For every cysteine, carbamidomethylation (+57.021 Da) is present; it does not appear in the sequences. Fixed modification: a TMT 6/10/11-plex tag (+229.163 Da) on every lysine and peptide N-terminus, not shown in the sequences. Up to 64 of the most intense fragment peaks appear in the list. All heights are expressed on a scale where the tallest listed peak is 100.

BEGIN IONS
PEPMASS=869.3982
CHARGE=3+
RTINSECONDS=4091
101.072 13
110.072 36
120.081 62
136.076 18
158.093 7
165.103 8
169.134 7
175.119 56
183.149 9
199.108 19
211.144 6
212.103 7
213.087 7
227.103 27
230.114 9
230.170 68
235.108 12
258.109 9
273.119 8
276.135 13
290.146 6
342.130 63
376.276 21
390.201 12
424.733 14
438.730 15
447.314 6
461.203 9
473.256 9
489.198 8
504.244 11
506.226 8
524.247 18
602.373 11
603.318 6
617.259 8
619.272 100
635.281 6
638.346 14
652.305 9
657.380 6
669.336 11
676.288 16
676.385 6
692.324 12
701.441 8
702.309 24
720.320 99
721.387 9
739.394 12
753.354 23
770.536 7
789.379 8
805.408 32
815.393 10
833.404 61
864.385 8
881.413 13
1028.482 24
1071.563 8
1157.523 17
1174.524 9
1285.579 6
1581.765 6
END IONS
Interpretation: CNDTIPEDFQEFQTQSFDR (prob. 99%)
Modifications: only the fixed ones | Chemical formula: C109[13C]4H165N28[15N]O40S | Error: +5.1 ppm | Share of listed intensity explained: 77% | Cleavages seen: 15 of 18 | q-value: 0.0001 | Source protein: Thrombospondin-4 (Thbs4, Q9Z1T2) | Neutral mass: 2605.173 Da | Stretches of unproven order: P6-D8, S16-F17
Interpreted peaks: {"immonium Q": 101.072, "immonium F": 120.081, "y1-NH3": 158.093, "y1": 175.119, "internal IP-CO": 183.149, "internal PE-CO": 199.108, "internal IP": 211.144, "internal QT-H2O": 212.103, "internal PE": 227.103, "internal QT": 230.114, "intact tag": 230.170, "internal SF": 235.108, "internal QE": 258.109, "y2-NH3": 273.119, "internal FQ": 276.135, "y2": 290.146, "internal PED": 342.130, "b1": 390.201, "internal PEDF": 489.198, "b2": 504.244, "internal EFQT": 506.226, "y4": 524.247, "internal PEDFQ": 617.259, "b3": 619.272, "y5-NH3": 635.281, "y5": 652.305, "a4": 692.324, "b4-H2O": 702.309, "b4": 720.320, "y6": 753.354, "a5": 805.408, "b5-H2O": 815.393, "b5": 833.404, "y7-NH3": 864.385, "y7": 881.413, "y8": 1028.482, "y9": 1157.523, "b8": 1174.524, "y10": 1285.579}

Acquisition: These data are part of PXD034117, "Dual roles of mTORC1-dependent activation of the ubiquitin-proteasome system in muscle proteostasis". Organism(s): Mus musculus. Conditions of this sample: material: skeletal muscle. Digestion was done with trypsin. Measured on Q Exactive HF.